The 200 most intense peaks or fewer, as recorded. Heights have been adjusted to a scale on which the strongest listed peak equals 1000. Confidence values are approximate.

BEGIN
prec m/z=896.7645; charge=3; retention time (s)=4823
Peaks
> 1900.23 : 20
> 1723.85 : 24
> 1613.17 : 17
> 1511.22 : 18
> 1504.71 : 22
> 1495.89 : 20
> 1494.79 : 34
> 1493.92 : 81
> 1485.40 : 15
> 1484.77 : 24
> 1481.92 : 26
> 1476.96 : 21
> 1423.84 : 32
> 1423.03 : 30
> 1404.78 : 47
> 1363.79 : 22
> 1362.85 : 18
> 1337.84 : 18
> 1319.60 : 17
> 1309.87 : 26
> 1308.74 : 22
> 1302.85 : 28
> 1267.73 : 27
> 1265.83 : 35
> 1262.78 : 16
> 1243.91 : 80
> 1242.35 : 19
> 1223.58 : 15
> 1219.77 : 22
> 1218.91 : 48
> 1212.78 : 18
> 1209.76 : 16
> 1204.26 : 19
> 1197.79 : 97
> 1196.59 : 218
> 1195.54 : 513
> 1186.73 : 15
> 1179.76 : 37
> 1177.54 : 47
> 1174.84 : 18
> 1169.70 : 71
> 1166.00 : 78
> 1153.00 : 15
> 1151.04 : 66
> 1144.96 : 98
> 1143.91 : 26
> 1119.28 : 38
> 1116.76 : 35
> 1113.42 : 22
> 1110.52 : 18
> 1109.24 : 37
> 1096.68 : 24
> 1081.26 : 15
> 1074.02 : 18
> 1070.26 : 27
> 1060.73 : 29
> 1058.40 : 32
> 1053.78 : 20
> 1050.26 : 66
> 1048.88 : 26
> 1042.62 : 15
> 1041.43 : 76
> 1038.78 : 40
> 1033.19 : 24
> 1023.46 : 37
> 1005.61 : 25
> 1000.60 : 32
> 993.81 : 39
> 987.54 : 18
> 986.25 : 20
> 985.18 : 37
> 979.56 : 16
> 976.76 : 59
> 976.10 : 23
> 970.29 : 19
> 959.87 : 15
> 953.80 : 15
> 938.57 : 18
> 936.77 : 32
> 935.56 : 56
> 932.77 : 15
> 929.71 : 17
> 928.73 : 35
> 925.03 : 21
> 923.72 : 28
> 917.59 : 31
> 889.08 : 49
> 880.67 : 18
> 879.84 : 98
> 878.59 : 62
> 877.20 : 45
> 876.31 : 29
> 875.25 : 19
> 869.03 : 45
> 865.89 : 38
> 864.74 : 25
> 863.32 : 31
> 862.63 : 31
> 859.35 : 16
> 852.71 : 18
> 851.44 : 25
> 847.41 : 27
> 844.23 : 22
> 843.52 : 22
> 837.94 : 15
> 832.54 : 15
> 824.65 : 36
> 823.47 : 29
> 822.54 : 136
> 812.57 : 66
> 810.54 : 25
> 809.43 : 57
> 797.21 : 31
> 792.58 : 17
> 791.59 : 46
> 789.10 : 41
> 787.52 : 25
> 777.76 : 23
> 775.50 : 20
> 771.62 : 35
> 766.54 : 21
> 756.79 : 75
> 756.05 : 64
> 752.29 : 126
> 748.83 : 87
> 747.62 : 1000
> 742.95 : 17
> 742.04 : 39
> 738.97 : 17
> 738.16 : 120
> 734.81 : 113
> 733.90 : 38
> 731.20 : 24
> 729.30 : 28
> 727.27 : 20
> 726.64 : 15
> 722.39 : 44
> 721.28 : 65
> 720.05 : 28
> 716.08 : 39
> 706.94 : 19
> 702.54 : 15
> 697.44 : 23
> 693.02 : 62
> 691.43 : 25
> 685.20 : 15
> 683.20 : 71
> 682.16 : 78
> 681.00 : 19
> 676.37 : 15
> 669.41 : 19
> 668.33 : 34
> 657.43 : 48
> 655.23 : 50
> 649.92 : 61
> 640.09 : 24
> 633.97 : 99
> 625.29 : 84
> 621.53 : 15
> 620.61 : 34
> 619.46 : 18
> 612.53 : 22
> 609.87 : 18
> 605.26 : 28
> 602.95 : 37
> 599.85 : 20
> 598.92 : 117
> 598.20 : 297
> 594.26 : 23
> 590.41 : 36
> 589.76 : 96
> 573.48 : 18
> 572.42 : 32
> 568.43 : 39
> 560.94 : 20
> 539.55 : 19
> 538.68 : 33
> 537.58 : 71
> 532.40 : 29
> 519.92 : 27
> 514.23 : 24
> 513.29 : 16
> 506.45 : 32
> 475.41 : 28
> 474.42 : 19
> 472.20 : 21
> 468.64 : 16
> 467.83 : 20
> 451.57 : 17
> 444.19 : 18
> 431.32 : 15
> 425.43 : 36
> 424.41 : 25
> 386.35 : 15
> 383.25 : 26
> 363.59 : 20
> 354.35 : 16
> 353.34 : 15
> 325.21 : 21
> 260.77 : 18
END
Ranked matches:
* DSSKDSITVFVSNLPYSMQEPDTK (moderate, 75%)
Observed mass: 2687.272 Da
Peak assignments:
mz,ion
747.62,b14 2+
1195.54,y10
598.20,y10 2+
1196.59,y10 isotope
633.97,b12 2+
625.29,b12-H2O 2+ or b12-NH3 2+
1493.92,b14
878.59,y15 2+
935.56,y8
1179.76,b11
1494.79,b14 isotope
1308.74,y11

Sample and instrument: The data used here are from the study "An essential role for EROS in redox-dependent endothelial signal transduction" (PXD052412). The sample derives from Homo sapiens. Proteolysis: trypsin. Instrument and fragmentation method: LTQ Orbitrap Elite, CID. Expect fragment mass errors of up to 0.5 m/z.